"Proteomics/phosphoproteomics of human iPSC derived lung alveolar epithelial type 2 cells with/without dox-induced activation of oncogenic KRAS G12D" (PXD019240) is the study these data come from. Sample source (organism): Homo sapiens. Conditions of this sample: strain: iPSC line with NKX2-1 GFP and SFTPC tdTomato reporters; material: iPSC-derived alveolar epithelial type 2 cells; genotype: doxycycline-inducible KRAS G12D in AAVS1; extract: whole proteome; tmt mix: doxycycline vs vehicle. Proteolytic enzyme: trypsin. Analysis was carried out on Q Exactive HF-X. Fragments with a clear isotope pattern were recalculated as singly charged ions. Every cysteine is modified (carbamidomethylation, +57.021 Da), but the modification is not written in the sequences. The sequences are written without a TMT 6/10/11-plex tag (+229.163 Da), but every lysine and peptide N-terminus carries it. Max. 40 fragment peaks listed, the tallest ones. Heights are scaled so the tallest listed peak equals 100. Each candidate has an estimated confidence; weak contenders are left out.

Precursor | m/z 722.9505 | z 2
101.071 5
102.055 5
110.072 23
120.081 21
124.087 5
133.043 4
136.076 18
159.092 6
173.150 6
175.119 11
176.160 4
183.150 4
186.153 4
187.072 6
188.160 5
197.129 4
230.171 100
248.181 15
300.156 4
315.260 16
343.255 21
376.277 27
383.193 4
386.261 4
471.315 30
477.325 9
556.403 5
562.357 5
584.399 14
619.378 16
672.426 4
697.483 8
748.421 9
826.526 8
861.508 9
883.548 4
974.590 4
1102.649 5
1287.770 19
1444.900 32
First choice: IQILEGWK, secure
PTMs: only the fixed ones
Molecular formula: C63[13C]8H115N13[15N]2O16
Calculated monoisotopic mass: 1443.8855 Da
Precursor mass error: +0.6 ppm
Intensity explained: 66%
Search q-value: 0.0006
Protein: NAD(P)H dehydrogenase [quinone] 1 (NQO1, P15559)
Protein positions: 202-209
Protein's organism: Homo sapiens
Measured neutral mass: 1443.886 Da
Stretches of unproven order: none
What each peak is: 230.171 (tag ion), 1444.900 (parent), 471.315 (b2), 376.277 (y1), 343.255 (b1), 619.378 (y3), 315.260 (a1), 584.399 (b3), 748.421 (y4), 861.508 (y5), 697.483 (b4), 826.526 (b5), 159.092 (imm(W)), 1102.649 (y7), 556.403 (a3), 101.071 (imm(Q)), 102.055 (imm(E)), 562.357 (y2), 974.590 (y6), 300.156 (internal-LEG), 883.548 (b6)